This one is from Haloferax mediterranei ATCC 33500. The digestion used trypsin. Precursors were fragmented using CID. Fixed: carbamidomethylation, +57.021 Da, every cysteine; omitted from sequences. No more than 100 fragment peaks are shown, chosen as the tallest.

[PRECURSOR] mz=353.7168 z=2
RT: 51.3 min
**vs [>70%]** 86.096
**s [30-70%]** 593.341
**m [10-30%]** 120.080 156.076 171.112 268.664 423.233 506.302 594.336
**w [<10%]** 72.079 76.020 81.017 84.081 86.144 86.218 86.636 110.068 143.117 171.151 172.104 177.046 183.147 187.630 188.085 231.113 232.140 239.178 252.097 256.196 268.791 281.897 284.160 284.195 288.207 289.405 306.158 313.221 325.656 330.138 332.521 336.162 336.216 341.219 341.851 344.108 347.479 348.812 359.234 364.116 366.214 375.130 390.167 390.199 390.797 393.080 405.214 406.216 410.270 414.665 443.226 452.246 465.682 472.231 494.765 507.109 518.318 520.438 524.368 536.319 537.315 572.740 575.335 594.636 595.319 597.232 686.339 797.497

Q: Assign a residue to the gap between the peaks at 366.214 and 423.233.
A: The difference is 57.019, which corresponds to glycine (G), residue mass 57.021.

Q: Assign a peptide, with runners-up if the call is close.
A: LGLGPLH, 90%

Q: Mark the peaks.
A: y1 156.076, y3 366.214, y4 423.233, y5 536.319, y5++ 268.664, y6 593.341, b2 171.112, b3 284.195, b4 341.219, a2 143.117, a4 313.221, imm(L/I) 86.096